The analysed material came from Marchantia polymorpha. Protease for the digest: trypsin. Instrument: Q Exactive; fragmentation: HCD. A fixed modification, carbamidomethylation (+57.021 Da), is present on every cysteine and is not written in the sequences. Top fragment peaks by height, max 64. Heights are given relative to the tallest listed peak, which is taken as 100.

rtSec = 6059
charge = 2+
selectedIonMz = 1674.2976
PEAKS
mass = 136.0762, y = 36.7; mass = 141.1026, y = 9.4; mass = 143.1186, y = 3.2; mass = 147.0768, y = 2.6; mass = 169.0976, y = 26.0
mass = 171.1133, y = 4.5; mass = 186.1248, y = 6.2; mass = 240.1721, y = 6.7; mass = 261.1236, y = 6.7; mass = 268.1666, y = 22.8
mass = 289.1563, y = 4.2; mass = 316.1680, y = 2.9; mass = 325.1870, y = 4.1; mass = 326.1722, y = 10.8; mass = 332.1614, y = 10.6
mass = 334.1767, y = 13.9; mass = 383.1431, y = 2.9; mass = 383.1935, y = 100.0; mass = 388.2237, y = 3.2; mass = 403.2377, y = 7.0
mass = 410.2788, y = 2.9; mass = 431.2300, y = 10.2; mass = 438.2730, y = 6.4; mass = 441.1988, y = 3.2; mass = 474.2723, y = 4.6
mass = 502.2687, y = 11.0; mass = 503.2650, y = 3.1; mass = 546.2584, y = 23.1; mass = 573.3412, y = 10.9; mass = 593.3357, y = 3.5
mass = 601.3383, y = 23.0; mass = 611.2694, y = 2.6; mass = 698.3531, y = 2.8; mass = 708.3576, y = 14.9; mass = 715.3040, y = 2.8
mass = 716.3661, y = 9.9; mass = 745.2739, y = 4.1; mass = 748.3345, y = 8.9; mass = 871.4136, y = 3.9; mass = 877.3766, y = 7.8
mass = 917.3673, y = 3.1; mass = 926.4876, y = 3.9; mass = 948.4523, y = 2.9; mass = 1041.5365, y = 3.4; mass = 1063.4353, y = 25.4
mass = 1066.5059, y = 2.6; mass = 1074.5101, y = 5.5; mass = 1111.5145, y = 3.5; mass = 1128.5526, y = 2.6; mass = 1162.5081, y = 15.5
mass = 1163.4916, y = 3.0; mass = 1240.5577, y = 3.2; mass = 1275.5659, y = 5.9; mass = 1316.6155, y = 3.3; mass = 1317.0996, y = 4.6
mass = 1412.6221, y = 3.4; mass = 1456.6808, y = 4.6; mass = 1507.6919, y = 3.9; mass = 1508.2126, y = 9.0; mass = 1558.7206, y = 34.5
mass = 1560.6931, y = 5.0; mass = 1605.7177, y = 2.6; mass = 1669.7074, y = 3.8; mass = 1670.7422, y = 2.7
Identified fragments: y1 = 147.08 | y5 = 611.27 | y6 = 748.33 | y7 = 877.38 | y9 = 1063.44 | y10 = 1162.51 | y11 = 1275.57 | y13 = 1558.72 | y27 2+ = 1507.69 | b2 = 171.11 | b3 = 334.18 | b4 = 431.23 | b5 = 502.27 | b6 = 601.34 | b7 = 716.37 | b9 = 926.49 | b10 = 1041.54 | b11 = 1128.55 | b13 = 1316.62 | b3-H2O = 316.17 | b7-H2O = 698.35 | a2 = 143.12 | a4 = 403.24 | a5 = 474.27 | a6 = 573.34 | internal PAV = 268.17 | internal DPL = 326.17 | internal YPA = 332.16 | internal PAVD = 383.19 | internal DPLD = 441.20 | imm Y = 136.08
Peptide call: GIYPAVDPLDSTSTMLQPWIVGEEHYETAQ
Estimated confidence: firm
Chemical formula: C150H223N35O50S; Precursor error: +3.1 ppm; Share of listed intensity explained: 68%; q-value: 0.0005; Protein match: ATP synthase subunit beta, chloroplastic (atpB, P06284); Position in protein: 358-387; Species: Marchantia polymorpha; Stretches of unproven order: G1-I2, P8-L9, T12-S13, T14-Q17, P18-W19, G22-E23, Y26-A29